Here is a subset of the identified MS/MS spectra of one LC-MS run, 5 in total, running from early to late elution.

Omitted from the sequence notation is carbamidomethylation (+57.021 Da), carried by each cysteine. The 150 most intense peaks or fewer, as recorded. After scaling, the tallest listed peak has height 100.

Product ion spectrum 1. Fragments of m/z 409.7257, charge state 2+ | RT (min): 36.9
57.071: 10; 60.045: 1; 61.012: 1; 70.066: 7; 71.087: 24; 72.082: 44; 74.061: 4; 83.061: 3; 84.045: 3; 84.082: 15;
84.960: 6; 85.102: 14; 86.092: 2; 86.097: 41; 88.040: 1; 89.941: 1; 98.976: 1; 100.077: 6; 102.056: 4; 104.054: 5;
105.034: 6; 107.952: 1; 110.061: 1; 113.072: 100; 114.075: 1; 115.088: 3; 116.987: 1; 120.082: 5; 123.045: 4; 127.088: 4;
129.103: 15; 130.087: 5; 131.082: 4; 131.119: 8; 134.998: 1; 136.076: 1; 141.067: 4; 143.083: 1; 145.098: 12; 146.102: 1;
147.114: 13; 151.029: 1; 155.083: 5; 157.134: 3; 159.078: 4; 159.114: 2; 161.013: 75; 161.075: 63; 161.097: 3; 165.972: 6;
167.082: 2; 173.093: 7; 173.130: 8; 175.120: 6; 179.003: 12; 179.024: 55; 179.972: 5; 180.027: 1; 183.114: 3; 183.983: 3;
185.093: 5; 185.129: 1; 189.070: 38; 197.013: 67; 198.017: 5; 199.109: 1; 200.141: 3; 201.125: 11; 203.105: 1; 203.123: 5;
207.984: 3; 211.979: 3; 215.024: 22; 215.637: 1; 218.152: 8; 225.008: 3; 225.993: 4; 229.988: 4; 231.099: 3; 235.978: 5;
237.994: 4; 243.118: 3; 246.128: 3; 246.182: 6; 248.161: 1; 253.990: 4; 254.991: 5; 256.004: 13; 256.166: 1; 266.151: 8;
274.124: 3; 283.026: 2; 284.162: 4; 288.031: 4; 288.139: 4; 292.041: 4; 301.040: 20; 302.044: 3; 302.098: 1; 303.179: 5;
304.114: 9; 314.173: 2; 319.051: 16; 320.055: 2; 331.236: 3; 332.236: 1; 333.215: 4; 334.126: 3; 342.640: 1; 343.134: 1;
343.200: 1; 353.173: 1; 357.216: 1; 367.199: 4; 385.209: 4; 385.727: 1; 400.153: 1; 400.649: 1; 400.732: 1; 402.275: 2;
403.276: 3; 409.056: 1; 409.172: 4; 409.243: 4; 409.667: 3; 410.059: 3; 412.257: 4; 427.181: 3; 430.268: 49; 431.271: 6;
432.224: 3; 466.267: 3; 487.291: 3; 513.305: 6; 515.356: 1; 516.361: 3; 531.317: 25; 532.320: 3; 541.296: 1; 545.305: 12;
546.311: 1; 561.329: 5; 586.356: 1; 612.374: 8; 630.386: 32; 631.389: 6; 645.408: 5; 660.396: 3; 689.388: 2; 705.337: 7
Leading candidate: GMVTPSVK
Match confidence: secure, 99%
Modified residues: none | Monoisotopic mass: 817.4368 Da | Mass error: +0.1 ppm | Bond coverage: 6 of 7 | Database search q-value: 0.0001 | Residues the ladder does not order: G1-M2
Explained peaks: 60.045 = imm S, 70.066 = imm P, 72.082 = imm V, 74.061 = imm T, 84.082 = imm K-NH3, 104.054 = imm M, 129.103 = y1-H2O, 130.087 = y1-NH3, 147.114 = y1, 161.075 = a2, 189.070 = b2, 215.637 = y4 2+, 246.182 = y2, 266.151 = int. PSV-H2O, 284.162 = int. PSV, 288.139 = b3, 333.215 = y3, 385.209 = int. VTPS, 412.257 = y4-H2O, 430.268 = y4, 431.271 = y4 13C, 513.305 = y5-H2O, 531.317 = y5, 532.320 = y5 13C, 612.374 = y6-H2O, 630.386 = y6, 631.389 = y6 13C

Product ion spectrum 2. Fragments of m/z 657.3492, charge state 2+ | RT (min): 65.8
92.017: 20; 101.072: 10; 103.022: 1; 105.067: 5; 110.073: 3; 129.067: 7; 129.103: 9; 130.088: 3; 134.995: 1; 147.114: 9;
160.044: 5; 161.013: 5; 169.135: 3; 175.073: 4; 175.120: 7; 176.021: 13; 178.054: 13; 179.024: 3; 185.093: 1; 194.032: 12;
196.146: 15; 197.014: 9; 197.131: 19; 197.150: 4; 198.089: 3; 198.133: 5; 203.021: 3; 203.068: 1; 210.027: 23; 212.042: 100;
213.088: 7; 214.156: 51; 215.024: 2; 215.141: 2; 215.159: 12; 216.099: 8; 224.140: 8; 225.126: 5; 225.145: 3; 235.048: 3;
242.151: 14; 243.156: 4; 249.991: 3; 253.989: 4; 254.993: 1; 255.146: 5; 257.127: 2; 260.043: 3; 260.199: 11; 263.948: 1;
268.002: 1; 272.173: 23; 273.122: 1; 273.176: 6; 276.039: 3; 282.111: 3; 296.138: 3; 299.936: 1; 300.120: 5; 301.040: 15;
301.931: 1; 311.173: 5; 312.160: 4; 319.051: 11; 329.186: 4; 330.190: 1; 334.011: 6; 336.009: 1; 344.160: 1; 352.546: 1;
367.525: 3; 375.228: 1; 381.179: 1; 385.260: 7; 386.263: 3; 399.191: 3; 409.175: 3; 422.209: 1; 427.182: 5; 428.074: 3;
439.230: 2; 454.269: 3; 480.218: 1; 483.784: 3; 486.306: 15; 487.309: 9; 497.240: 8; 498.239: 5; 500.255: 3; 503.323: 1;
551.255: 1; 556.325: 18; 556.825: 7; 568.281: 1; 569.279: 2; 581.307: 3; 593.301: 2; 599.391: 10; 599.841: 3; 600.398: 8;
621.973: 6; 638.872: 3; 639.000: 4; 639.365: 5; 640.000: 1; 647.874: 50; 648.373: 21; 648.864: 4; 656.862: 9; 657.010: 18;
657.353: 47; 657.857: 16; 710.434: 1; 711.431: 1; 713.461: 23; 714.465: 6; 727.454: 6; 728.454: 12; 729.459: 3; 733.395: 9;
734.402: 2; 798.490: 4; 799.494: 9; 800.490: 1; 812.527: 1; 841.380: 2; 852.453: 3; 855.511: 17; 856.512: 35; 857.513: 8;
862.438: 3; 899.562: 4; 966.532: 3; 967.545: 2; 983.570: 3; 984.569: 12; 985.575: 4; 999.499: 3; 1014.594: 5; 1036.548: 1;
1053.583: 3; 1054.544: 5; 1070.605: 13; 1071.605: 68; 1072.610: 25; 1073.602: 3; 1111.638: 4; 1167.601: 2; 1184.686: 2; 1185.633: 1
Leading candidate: DSPDSVPLKDLK
Match confidence: probable, 90%
Modified residues: none | Monoisotopic mass: 1312.6874 Da | Mass error: -2.7 ppm | Bond coverage: 10 of 11 | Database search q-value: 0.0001 | Residues the ladder does not order: P7-L8
Explained peaks: 129.103 = y1-H2O, 130.088 = y1-NH3, 147.114 = y1, 175.073 = a2, 203.068 = b2, 260.199 = y2, 282.111 = b3-H2O, 300.120 = b3, 375.228 = y3, 503.323 = y4, 556.325 = y10 2+, 556.825 = y10 2+ 13C, 599.841 = y11 2+, 657.353 = p 2+, 657.857 = p 2+ 13C, 713.461 = y6, 714.465 = y6 13C, 812.527 = y7, 899.562 = y8, 1014.594 = y9, 1111.638 = y10, 1167.601 = b11
Probable second peptide in the scan: QISQGAQITLPR, 2+, precursor 656.37. Ions: 175.120 = y1, 242.151 = b2, 272.173 = y2, 329.186 = b3, 385.260 = y3, 486.306 = y4, 599.391 = y5, 727.454 = y6, 798.490 = y7, 855.511 = y8, 983.570 = y9, 1070.605 = y10

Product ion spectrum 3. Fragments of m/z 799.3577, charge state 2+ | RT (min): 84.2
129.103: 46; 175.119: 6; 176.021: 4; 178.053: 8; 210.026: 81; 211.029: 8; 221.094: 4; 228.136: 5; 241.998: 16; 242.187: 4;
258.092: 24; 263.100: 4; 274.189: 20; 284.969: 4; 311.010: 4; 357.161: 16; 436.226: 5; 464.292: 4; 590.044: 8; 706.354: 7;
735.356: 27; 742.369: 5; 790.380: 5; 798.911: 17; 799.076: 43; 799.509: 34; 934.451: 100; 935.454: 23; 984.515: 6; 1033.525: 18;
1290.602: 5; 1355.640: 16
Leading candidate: YGSPCVPMPGYDVR
Match confidence: secure, 99%
Modified residues: only the fixed ones | Monoisotopic mass: 1596.7065 Da | Mass error: -3.5 ppm | Bond coverage: 7 of 13 | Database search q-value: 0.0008 | Residues the ladder does not order: Y1-G2, P4-C5, P7-M8, P9-D12
Explained peaks: 175.119 = y1, 221.094 = b2, 274.189 = y2, 357.161 = int. PCV, 706.354 = y6, 934.451 = y8, 935.454 = y8 13C, 1033.525 = y9, 1290.602 = y11

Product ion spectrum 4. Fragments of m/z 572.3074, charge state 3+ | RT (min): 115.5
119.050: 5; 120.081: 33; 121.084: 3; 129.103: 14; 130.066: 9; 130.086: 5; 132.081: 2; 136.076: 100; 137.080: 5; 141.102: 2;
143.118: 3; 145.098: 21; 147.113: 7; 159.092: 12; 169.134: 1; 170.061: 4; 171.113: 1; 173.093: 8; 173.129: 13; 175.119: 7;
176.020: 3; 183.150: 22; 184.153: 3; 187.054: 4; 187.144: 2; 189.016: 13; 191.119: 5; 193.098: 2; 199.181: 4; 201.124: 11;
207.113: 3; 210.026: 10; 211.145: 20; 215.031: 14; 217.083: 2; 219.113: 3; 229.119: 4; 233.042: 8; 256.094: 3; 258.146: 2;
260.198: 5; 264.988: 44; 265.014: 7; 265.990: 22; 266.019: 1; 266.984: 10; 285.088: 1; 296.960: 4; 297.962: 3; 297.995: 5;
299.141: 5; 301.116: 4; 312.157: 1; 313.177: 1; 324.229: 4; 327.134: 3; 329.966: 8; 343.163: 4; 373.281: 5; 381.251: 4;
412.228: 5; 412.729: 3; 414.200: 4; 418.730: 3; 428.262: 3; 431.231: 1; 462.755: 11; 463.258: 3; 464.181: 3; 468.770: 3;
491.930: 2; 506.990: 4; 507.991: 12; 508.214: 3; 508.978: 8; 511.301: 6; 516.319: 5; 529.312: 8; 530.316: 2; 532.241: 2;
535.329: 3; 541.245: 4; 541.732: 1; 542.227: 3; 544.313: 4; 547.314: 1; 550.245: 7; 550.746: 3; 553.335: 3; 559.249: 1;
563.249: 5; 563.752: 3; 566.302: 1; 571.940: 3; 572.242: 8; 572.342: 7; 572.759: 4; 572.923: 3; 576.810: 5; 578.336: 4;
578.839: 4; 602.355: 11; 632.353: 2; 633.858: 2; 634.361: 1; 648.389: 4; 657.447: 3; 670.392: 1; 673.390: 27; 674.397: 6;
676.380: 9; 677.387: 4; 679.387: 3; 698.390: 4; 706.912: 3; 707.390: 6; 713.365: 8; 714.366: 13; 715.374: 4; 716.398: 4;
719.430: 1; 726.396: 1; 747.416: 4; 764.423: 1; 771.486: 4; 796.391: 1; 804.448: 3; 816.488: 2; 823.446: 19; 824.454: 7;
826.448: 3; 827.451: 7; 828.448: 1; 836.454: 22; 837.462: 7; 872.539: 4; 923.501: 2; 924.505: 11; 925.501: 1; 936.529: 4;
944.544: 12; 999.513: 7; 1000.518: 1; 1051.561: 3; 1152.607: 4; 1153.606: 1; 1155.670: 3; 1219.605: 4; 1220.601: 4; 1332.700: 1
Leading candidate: TAPLIGYYYANDLLK
Match confidence: secure, 99%
Modified residues: none | Monoisotopic mass: 1713.8978 Da | Mass error: +1.5 ppm | Bond coverage: 11 of 14 | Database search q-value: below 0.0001 | Residues the ladder does not order: T1-A2, P3-L4, N11-D12
Explained peaks: 129.103 = y1-H2O, 130.086 = y1-NH3, 136.076 = imm Y, 137.080 = imm Y 13C, 145.098 = a2, 147.113 = y1, 173.093 = b2, 187.144 = y3 2+, 260.198 = y2, 301.116 = int. AND, 324.229 = int. PLI, 343.163 = int. NDL, 373.281 = y3, 381.251 = int. PLIG, 414.200 = int. ANDL, 418.730 = y7 2+, 464.181 = int. YAND, 535.329 = b6-H2O, 544.313 = int. PLIGY, 553.335 = b6, 566.302 = p-H2O 3+, 602.355 = y5, 673.390 = y6, 674.397 = y6 13C, 698.390 = b7-H2O, 716.398 = b7, 836.454 = y7, 837.462 = y7 13C, 999.513 = y8, 1000.518 = y8 13C, 1219.605 = y10, 1220.601 = y10 13C, 1332.700 = y11

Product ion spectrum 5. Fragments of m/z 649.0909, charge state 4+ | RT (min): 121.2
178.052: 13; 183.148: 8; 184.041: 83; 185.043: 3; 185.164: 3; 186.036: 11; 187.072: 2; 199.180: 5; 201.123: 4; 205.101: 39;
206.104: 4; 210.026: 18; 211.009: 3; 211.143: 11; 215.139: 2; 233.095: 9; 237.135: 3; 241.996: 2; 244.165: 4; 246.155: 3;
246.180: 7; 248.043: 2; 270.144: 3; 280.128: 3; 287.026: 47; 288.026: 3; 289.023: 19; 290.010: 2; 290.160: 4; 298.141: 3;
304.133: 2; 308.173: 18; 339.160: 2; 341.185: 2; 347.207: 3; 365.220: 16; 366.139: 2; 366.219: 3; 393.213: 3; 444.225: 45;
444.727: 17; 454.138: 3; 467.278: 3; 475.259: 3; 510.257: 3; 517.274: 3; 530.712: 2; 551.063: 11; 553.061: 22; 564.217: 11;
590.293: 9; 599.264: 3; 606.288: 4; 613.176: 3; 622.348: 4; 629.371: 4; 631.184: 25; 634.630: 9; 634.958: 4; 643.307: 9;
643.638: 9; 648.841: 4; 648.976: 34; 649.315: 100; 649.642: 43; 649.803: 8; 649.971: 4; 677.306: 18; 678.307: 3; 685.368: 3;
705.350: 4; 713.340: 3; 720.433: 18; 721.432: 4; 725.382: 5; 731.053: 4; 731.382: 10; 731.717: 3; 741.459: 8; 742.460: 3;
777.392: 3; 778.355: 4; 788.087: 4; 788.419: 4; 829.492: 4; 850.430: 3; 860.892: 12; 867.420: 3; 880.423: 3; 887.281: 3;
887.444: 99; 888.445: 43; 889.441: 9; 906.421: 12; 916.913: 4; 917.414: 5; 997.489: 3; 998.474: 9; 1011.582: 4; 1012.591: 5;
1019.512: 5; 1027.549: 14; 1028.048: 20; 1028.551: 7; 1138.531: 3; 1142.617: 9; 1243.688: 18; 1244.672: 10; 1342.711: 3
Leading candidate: TMAVHPTAAEELVTMYKPTYLVK
Match confidence: secure, 99%
Modified residues: none | Monoisotopic mass: 2592.3332 Da | Mass error: +0.5 ppm | Bond coverage: 11 of 22 | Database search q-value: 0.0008 | Residues the ladder does not order: T1-M2, P6-A9, L12-V13, Y16-K17, P18-L21, V22-K23
Explained peaks: 205.101 = a2, 206.104 = a2 13C, 233.095 = b2, 246.180 = y2, 304.133 = b3, 622.348 = y10 2+, 685.368 = y18 3+, 720.433 = y6, 721.432 = y6 13C, 731.053 = y19 3+, 731.382 = y19 3+ 13C, 731.717 = y19 3+ 13C2, 880.423 = b9, 1011.582 = y8, 1012.591 = y8 13C, 1027.549 = y18 2+, 1028.048 = y18 2+ 13C, 1028.551 = y18 2+ 13C2, 1138.531 = b11, 1142.617 = y9, 1243.688 = y10

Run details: Cleavage enzyme: trypsin. The mass spectrometer was Q Exactive.